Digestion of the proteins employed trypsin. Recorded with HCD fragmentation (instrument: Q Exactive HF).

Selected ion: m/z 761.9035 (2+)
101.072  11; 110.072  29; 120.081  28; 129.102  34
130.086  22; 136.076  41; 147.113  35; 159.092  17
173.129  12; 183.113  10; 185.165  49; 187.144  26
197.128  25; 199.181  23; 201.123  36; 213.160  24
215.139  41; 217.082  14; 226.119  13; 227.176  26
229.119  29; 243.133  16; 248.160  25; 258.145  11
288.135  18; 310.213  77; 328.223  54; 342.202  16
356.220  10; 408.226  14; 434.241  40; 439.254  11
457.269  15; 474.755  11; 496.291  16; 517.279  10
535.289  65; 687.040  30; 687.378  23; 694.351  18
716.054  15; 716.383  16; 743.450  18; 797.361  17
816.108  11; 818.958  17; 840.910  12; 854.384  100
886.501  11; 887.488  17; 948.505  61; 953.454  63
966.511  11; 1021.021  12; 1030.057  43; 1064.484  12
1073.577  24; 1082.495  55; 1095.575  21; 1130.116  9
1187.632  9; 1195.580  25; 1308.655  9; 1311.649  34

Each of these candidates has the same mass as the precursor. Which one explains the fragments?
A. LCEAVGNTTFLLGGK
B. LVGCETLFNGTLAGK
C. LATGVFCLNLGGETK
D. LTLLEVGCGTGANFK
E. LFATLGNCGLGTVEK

Answer: D (LTLLEVGCGTGANFK).

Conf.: very high, 99%
What each peak is: 120.08 (imm(F)), 129.10 (y1-H2O), 130.09 (y1-NH3), 147.11 (y1), 187.14 (a2), 197.13 (b2-H2O), 215.14 (b2), 310.21 (b3-H2O), 328.22 (b3), 342.20 (int(LEV)), 356.22 (int(LLE)), 408.23 (y3), 457.27 (int(TLLE)), 694.35 (y7), 797.36 (y8), 854.38 (y9), 953.45 (y10), 1064.48 (y11-H2O), 1082.50 (y11), 1195.58 (y12), 1308.66 (y13)